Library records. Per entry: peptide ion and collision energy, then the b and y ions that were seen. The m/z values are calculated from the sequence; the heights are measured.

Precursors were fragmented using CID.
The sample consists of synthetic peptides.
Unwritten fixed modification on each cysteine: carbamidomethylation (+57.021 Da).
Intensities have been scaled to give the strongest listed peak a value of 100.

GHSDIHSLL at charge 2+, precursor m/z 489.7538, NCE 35
195.088 35 b_2
245.186 11 y_2
282.120 5 b_3
324.148 22 b_6^2
332.218 6 y_3
349.198 6 y_6^2
367.664 75 b_7^2
392.714 8 y_7^2
397.147 33 b_4
424.206 100 b_8^2
461.243 6 y_8^2
469.277 11 y_4
510.231 8 b_5
582.361 22 y_5
647.290 30 b_6
697.388 10 y_6
734.322 16 b_7
784.420 44 y_7
847.406 6 b_8

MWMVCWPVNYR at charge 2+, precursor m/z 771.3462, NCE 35
318.127 34 b_2
338.182 8 y_2
417.716 4 y_6^2
449.168 39 b_3
452.225 12 y_3
497.732 2 y_7^2
547.266 2 y_8^2
548.236 21 b_4
551.294 4 y_4
612.786 11 y_9^2
648.346 100 y_5
705.826 12 y_10^2
708.267 28 b_5
834.426 64 y_6
894.346 47 b_6
991.399 3 b_7
994.456 96 y_7
1090.467 8 b_8
1093.525 44 y_8
1204.510 6 b_9
1224.565 35 y_9
1367.573 3 b_10

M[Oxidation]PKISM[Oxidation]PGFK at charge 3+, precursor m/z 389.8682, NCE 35
147.113 3 y_1
224.631 18 y_4^2
287.157 4 b_5^2
294.181 3 y_2
298.149 6 y_5^2
341.665 6 y_6^2
351.203 18 y_3
360.675 42 b_6^2
373.190 3 b_3
398.207 6 y_7^2
437.712 1 b_8^2
448.255 100 y_4
462.255 4 y_8^2
486.274 3 b_4
511.246 28 b_9^2
573.307 3 b_5
720.342 3 b_6

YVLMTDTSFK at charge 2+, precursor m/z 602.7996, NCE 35
263.139 29 b_2
376.223 13 b_3
381.213 2 y_3
471.734 6 y_8^2
482.261 3 y_4
507.264 6 b_4
597.288 4 y_5
698.336 22 y_6
723.338 2 b_6
829.376 29 y_7
942.460 100 y_8
1041.529 2 y_9
1058.486 2 b_9

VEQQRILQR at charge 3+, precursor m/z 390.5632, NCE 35
175.119 1 y_1
229.118 13 b_2
303.178 2 y_2
321.172 2 b_5^2
343.227 4 y_5^2
357.177 1 b_3
377.714 1 b_6^2
407.256 10 y_6^2
416.262 4 y_3
471.286 100 y_7^2
485.235 1 b_4
529.346 1 y_4
535.807 44 y_8^2

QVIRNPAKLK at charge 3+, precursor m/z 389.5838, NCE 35
278.694 25 y_5^2
413.767 25 y_7^2
470.309 100 y_8^2
510.819 62 b_9^2
519.843 38 y_9^2

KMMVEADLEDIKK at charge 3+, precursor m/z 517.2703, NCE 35
194.650 2 y_3^2
252.163 1 y_4^2
275.208 2 y_2
316.684 2 y_5^2
373.226 42 y_6^2
388.292 6 y_3
391.183 2 b_3
430.740 8 y_7^2
466.258 10 y_8^2
490.252 5 b_4
503.319 17 y_4
530.780 3 y_9^2
580.314 5 y_10^2
581.760 1 b_10^2
619.294 8 b_5
632.361 24 y_5
645.834 41 y_11^2
690.331 4 b_6
702.349 4 b_12^2
711.354 100 y_12^2
745.445 8 y_6
805.358 22 b_7
860.472 6 y_7
918.442 3 b_8
931.509 4 y_8
1060.552 3 y_9
1159.620 2 y_10
1162.512 2 b_10
1275.596 2 b_11